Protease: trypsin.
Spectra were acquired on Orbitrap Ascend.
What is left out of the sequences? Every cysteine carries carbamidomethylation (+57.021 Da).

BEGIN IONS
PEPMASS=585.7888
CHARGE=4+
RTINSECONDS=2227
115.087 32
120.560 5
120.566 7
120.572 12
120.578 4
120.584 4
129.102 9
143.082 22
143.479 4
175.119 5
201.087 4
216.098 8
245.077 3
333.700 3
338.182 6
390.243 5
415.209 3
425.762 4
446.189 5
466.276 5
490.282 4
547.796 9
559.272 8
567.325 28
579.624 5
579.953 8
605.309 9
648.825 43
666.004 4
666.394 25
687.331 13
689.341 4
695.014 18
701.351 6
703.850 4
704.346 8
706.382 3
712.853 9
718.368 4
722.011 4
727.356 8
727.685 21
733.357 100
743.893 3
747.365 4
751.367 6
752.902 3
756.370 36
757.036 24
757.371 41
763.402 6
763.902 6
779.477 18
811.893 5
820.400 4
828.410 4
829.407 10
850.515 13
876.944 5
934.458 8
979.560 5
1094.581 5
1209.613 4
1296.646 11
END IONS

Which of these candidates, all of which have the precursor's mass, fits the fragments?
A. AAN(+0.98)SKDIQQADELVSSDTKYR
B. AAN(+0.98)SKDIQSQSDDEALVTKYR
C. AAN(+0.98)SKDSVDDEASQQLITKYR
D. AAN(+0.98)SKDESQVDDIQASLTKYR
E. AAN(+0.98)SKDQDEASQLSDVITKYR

B, namely AAN(+0.98)SKDIQSQSDDEALVTKYR. Matched b and y ions by option: 16 for A, 31 for B, 11 for C, 11 for D and 13 for E.

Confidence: 0.95
Identified fragments:
mz,ion
115.087,a2
143.082,b2
175.119,y1
201.087,internal EA
216.098,internal QS
245.077,internal DE
333.700,y5(2+)
338.182,y2
390.243,y6(2+)
415.209,b8(2+)
425.762,y7(2+)
446.189,internal N(+0.98)SKD
466.276,y3
490.282,y8(2+)
547.796,y9(2+)
567.325,y4
605.309,y10(2+)
648.825,y11(2+)
666.004,y17(3+)
666.394,y5
695.014,y18(3+)
701.351,b7
703.850,y12-H2O(2+)
704.346,y12-NH3(2+)
712.853,y12(2+)
733.357,y19(3+)
747.365,y13-H2O(2+)
756.370,y13(2+)
757.036,y20(3+)
757.371,y20(3+)+i
779.477,y6
811.893,y14-NH3(2+)
820.400,y14(2+)
829.407,b8
850.515,y7
876.944,y15(2+)
934.458,y16(2+)
979.560,y8
1094.581,y9
1209.613,y10
1296.646,y11